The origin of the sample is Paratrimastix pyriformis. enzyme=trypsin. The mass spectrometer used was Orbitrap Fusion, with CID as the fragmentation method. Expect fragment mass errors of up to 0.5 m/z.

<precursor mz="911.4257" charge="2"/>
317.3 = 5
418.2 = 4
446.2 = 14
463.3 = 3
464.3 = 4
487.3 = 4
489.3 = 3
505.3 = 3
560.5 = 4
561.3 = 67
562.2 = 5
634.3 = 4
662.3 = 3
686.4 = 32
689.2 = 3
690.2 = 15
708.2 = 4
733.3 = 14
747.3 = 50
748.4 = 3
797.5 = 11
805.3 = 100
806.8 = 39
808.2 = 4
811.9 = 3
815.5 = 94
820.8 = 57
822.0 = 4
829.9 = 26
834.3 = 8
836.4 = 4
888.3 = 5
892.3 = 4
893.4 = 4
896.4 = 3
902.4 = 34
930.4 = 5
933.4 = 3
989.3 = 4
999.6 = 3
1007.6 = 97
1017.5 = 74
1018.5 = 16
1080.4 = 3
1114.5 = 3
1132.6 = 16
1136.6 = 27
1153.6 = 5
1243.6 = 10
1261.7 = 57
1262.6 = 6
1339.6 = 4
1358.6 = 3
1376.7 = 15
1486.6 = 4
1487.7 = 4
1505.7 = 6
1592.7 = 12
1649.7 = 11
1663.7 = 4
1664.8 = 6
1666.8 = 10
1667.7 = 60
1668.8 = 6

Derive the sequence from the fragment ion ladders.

The uncharged mass of the precursor at m/z 911.4257 (2+) is 1820.837 Da.

Series: y; read from: C-terminus; start: water plus a proton (19.018):
y? 686.4: +667.4 = a gap, left open
y? 815.5: +129.1 = E
y? 930.4: +114.9 = D
y? 1017.5: +87.1 = S
y? 1132.6: +115.1 = D
y? 1261.7: +129.1 = E
y? 1376.7: +115.0 = D
y? 1505.7: +129.0 = E
Difference between MH+ and the last y ion: 316.1 = S with the terminal +229.16

b ions: N-terminus first, starting mass one proton (1.007):
b1 317.3: +316.3 = S with the terminal +229.16
b2 446.2: +128.9 = E
b3 561.3: +115.1 = D
b4 690.2: +128.9 = E
b5 805.3: +115.1 = D
b6 892.3: +87.0 = S
b7 1007.6: +115.3 = D
b8 1136.6: +129.0 = E
Mass difference, last b ion to MH+ minus H2O: 667.2 = a gap, left open

Partial sequence: (+229.16)-SEDEDSDE[667.4 Da].

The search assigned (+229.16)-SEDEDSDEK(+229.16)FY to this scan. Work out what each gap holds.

K(+229.16)FY weighs 667.390, for the gap of 667.4.
The peptide's calculated mass is 1820.836 Da.

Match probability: 99%
Annotated peaks: 317.3 b1; 418.2 a2; 446.2 b2; 561.3 b3; 562.2 b3 M+1; 662.3 a4; 686.4 y3; 690.2 b4; 747.3 b9(2+); 797.5 y4-18; 805.3 b5; 815.5 y4; 820.8 b10(2+); 892.3 b6; 902.4 p-18(2+); 930.4 y5; 989.3 b7-18; 999.6 y6-18; 1007.6 b7; 1017.5 y6; 1018.5 y6 M+1; 1114.5 y7-18; 1132.6 y7; 1136.6 b8; 1243.6 y8-18; 1261.7 y8; 1262.6 y8 M+1; 1358.6 y9-18; 1376.7 y9; 1505.7 y10